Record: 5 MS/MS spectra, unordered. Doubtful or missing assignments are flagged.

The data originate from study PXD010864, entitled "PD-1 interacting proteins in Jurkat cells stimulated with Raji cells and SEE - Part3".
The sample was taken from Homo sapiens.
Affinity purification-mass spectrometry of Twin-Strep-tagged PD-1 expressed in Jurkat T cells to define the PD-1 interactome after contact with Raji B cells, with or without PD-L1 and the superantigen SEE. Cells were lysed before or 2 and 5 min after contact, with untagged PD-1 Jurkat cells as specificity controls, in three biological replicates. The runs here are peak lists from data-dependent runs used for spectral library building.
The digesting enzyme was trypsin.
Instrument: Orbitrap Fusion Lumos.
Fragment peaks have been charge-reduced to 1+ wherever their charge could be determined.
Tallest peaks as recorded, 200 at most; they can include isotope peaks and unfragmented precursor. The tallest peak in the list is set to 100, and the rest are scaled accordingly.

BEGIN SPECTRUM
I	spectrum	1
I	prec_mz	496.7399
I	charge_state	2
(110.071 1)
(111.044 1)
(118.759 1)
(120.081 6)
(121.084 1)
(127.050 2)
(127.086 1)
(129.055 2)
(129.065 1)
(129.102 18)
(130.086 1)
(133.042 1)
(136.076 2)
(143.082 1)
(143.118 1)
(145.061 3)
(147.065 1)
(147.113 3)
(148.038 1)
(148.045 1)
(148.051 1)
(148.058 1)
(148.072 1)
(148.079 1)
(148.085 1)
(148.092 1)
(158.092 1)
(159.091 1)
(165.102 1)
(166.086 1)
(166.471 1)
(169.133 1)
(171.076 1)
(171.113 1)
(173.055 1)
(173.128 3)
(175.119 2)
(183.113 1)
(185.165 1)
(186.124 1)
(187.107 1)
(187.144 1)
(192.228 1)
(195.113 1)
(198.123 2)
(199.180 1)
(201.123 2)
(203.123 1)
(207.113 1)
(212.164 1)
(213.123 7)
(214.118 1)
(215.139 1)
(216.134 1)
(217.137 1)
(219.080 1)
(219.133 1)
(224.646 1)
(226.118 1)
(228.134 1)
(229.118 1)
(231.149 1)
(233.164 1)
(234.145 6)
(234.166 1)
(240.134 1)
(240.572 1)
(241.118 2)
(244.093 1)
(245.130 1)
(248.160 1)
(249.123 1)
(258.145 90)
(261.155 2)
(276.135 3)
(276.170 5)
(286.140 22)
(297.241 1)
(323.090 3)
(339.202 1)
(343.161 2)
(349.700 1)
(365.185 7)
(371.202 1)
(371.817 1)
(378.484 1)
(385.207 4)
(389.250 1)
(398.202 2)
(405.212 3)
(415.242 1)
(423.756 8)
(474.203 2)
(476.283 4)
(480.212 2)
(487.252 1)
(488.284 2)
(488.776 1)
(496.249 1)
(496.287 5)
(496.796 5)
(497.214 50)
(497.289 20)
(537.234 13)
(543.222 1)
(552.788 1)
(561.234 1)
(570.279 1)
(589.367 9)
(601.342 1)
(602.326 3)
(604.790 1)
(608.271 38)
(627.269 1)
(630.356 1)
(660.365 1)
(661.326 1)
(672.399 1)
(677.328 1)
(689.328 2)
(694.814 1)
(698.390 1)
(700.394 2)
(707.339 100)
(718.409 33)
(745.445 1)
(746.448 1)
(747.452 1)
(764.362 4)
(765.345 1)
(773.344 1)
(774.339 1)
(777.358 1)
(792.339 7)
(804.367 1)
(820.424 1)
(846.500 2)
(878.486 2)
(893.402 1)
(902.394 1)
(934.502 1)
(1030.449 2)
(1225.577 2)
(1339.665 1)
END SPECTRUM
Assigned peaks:
- 129.065: internal-AG
- 129.102: y1-H2O
- 130.086: y1-NH3
- 143.118: internal-VA-CO
- 145.061: a1
- 147.113: y1
- 171.113: internal-VA
- 173.055: b1
- 216.134: y2-H2O
- 219.080: internal-MS
- 228.134: internal-VAG
- 234.145: y2
- 244.093: internal-AGD
- 258.145: a2
- 286.140: b2
- 343.161: internal-VAGD
- 365.185: y3
- 385.207: b3
- 480.212: y4
- 537.234: y5
- 608.271: y6
- 689.328: y7-H2O
- 707.339: y7
- 820.424: y8
Assignment: (+57.02)-DIVAGDMSK
Confidence: 55%
Could also be: D(+57.02)IVAGDMSK (15%)

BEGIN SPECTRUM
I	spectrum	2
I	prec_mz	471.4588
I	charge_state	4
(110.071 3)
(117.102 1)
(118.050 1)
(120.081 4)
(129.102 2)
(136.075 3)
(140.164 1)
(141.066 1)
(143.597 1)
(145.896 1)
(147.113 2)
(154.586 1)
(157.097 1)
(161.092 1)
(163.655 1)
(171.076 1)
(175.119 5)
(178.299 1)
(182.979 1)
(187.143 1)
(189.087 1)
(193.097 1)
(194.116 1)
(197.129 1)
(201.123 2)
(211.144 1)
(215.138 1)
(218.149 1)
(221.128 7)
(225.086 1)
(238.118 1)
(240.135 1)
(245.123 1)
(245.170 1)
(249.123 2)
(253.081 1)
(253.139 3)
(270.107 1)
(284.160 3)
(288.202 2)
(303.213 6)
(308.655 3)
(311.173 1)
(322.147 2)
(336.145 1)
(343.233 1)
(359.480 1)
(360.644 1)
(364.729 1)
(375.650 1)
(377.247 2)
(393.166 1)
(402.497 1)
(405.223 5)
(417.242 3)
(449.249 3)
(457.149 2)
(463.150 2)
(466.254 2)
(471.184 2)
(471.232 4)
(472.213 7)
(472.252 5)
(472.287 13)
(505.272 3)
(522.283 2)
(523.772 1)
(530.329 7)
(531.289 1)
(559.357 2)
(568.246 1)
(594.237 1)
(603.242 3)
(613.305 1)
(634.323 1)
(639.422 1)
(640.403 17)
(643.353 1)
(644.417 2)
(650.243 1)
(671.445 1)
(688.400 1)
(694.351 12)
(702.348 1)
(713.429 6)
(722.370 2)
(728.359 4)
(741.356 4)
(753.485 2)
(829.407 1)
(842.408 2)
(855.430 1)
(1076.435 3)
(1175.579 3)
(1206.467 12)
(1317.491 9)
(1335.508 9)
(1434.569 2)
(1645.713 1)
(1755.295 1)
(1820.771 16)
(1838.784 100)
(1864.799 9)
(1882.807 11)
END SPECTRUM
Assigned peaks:
- 110.071: imm H
- 120.081: imm F
- 143.597: y2-NH3(2+)
- 175.119: y1
- 253.139: y4(2+)
- 303.213: y2
- 308.655: y5-H2O(2+)
- 449.249: b4
- 505.272: y4
- 1206.467: y9
- 1317.491: y10-H2O
- 1335.508: y10
- 1434.569: y11
- 1882.807: prec
Assignment: HTPLVEFEEEESDKR plus a calcium ion in place of two protons (+37.947 Da), site not determined
Confidence: 40%

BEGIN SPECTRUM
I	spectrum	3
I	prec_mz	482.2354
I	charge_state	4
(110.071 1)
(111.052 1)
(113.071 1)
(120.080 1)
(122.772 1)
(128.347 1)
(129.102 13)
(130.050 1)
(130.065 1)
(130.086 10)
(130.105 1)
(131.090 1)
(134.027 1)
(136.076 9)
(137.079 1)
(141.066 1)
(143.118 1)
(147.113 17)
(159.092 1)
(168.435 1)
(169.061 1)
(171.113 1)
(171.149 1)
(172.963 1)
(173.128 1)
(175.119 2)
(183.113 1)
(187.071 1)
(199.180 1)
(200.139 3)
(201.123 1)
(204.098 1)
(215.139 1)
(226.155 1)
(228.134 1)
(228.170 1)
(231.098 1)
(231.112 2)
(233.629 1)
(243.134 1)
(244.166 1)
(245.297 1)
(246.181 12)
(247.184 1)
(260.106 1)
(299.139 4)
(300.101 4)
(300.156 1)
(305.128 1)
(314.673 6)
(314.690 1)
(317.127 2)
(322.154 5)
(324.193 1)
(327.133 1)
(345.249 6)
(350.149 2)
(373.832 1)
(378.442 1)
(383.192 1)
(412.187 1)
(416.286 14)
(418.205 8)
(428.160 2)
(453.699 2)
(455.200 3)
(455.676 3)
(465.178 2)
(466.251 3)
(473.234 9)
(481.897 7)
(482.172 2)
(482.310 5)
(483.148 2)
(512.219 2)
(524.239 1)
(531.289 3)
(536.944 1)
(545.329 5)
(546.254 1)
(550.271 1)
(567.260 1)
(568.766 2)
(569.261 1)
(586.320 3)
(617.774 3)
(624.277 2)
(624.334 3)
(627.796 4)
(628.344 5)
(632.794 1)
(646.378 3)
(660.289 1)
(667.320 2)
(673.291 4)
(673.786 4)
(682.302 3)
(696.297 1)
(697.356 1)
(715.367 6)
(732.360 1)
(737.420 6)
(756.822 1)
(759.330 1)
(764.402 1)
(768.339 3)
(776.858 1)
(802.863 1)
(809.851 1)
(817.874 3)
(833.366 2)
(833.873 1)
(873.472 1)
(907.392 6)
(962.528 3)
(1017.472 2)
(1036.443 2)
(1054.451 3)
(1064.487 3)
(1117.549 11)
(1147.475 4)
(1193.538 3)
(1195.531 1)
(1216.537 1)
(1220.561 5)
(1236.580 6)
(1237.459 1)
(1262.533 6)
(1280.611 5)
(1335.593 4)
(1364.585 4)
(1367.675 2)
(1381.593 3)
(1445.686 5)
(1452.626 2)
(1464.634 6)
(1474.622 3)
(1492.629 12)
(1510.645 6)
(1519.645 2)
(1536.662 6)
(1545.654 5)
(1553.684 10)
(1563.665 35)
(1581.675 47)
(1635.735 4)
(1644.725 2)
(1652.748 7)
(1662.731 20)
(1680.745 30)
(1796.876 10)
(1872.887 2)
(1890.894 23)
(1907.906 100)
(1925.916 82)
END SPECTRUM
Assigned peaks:
- 129.102: y1-H2O
- 130.086: y1-NH3
- 131.090: y1-NH3 M+1
- 147.113: y1
- 169.061: b2-H2O
- 173.128: y3(2+)
- 187.071: b2
- 228.170: y2-H2O
- 246.181: y2
- 247.184: y2 M+1
- 300.101: b3-H2O
- 300.156: internal-EAV
- 314.690: y6-H2O(2+)
- 317.127: internal-GMQ
- 345.249: y3
- 416.286: y4
- 428.160: b4-H2O
- 536.944: y14(3+)
- 545.329: y5
- 627.796: y11(2+)
- 646.378: y6
- 682.302: b12-H2O(2+)
- 1036.443: b9-H2O
- 1054.451: b9
- 1236.580: y11-H2O
- 1262.533: b11-H2O
- 1367.675: y12
- 1381.593: b12
- 1492.629: b13-H2O
- 1510.645: b13
- 1553.684: a14
- 1563.665: b14-H2O
- 1581.675: b14
- 1652.748: a15
- 1662.731: b15-H2O
- 1680.745: b15
- 1796.876: y16
- 1925.916: prec
Assignment: EGMQLISEKPETEAVVK plus a calcium ion in place of two protons (+37.947 Da), site not determined
Confidence: 90%
Protein match: Spectrin beta chain, non-erythrocytic 1 (SPTBN1, Q01082)

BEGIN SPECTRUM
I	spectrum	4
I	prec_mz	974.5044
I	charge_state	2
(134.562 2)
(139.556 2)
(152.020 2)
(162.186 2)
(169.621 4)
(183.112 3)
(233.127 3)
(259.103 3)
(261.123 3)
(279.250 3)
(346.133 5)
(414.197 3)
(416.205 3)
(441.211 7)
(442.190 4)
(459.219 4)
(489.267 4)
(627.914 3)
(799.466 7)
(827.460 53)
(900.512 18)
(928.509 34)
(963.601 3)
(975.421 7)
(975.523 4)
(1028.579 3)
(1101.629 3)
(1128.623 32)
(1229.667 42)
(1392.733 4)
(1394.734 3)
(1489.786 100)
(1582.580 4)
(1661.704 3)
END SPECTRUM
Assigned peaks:
- 183.112: b2-H2O
- 233.127: internal-PY-CO
- 259.103: internal-GSN
- 261.123: internal-PY
- 346.133: internal-SGSN
- 441.211: b5-H2O
- 442.190: b5-NH3
- 459.219: b5
- 489.267: y4
- 827.460: y7
- 928.509: y8
- 1128.623: y10
- 1229.667: y11
- 1392.733: y12
- 1489.786: y13
Assignment: LSGSNPYTTVTPQIINS(+27.99)K
Confidence: 40%

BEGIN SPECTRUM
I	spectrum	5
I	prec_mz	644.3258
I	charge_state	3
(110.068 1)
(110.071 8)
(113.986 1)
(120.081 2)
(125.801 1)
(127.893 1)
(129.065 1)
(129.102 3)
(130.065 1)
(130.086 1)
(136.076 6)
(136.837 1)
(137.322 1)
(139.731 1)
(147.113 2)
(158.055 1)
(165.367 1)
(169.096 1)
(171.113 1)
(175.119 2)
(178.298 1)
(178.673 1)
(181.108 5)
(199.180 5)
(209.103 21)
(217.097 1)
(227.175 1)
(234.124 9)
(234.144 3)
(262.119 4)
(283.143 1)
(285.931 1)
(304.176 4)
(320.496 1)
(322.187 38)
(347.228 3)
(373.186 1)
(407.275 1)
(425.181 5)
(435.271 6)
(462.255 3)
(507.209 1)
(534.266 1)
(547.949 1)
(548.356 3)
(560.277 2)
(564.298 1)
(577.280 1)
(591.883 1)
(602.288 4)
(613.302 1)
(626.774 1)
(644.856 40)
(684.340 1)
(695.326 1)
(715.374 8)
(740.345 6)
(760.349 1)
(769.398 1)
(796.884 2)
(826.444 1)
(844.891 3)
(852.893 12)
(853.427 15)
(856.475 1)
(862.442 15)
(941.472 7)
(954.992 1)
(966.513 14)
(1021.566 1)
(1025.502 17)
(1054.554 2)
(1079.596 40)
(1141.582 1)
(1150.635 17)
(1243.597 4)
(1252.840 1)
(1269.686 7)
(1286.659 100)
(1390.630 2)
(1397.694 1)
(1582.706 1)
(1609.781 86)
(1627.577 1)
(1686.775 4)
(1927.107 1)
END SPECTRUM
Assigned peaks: none
Assignment: no confident match